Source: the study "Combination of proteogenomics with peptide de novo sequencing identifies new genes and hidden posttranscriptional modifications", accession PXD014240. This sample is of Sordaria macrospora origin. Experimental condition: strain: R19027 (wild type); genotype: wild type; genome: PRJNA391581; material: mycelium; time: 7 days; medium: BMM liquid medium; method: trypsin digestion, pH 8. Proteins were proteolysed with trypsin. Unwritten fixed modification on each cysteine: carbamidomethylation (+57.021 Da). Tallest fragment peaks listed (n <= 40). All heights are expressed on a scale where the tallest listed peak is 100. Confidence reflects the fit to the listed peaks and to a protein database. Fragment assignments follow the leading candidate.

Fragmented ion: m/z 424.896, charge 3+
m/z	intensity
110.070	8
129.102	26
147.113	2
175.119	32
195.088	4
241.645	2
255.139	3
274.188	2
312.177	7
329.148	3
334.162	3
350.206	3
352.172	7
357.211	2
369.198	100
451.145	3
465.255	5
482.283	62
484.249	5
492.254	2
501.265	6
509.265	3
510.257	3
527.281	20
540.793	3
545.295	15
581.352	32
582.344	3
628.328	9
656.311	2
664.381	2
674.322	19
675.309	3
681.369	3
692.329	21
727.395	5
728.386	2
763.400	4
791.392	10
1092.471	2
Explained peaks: y1 175.119, y2 312.177, y3 369.198, y4 482.283, y4(2+) 241.645, y5 581.352, y6 728.386, b3 357.211, b5 545.295, b6 692.329, b7 791.392, y3-NH3 352.172, y4-NH3 465.255, b5-H2O 527.281, b6-CH4SO 628.328, b6-H2O 674.322, b6-NH3 675.309, b7-CH4SO 727.395, a7 763.400, internal-GH 195.088, internal-DSTM(+15.99) 451.145, Imm-H 110.070
Candidate: KLDSTM(+15.99)VIGHR [99%]
Formula: C53H93N17O17S
Calculated monoisotopic mass: 1271.6656 Da
Neutral mass: 1271.666 Da
Order taken from the database: K1-D3, S4-T5